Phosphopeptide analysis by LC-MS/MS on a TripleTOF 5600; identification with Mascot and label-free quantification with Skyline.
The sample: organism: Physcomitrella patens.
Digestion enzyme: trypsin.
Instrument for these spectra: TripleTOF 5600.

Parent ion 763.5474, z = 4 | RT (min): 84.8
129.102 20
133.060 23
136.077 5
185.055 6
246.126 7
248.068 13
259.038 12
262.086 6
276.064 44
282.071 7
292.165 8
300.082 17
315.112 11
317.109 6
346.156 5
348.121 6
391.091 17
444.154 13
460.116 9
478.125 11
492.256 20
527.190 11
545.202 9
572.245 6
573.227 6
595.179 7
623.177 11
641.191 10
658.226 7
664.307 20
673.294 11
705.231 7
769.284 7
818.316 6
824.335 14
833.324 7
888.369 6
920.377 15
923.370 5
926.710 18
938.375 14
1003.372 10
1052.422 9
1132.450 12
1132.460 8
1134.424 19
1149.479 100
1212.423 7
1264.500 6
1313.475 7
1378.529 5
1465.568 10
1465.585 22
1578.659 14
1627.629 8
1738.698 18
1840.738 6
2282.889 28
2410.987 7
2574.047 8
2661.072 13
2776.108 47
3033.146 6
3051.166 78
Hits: {"DC[Carbamidomethyl]DSYKPGC[Carbamidomethyl]ETC[Carbamidomethyl]ISNDPNNC[Carbamidomethyl]GDC[Carbamidomethyl]GKK": "99%"}
PTMs: carbamidomethylation on C2, carbamidomethylation on C9, carbamidomethylation on C12, carbamidomethylation on C20 and carbamidomethylation on C23
Molecular formula: C117H183N37O49S5
Calculated monoisotopic mass: 3050.1569 Da
Intensity explained: 76%
Residues the ladder does not order: D1-C2, P7-G8, C9-E10, G21-D22, C23-K26
Marked peaks:
492.256,y4+
664.307,y6+
824.335,y7+
938.375,y8+
1052.422,y9+
1149.479,y10+
1264.500,y11+
1378.529,y12+
1465.585,y13+
1578.659,y14+
1738.698,y15+
920.377,y16++
2282.889,y20+
2410.987,y21+
2574.047,y22+
2661.072,y23+
2776.108,y24+
276.064,b2+
391.091,b3+
478.125,b4+
641.191,b5+
769.284,b6+
923.370,b8+
1212.423,b10+
1313.475,b11+
129.102,y1-H2O+
1132.450,y10-NH3+
460.116,b4-H2O+
623.177,b5-H2O+
248.068,a2+
3051.166,p+
262.086,int TC[Carbamidomethyl]
292.165,int YK
315.112,int PGC[Carbamidomethyl]
317.109,int SND
346.156,int C[Carbamidomethyl]GK
444.154,int PGC[Carbamidomethyl]E
545.202,int PGC[Carbamidomethyl]ET
658.226,int PNNC[Carbamidomethyl]GD
705.231,int PGC[Carbamidomethyl]ETC[Carbamidomethyl]
136.077,immonium Y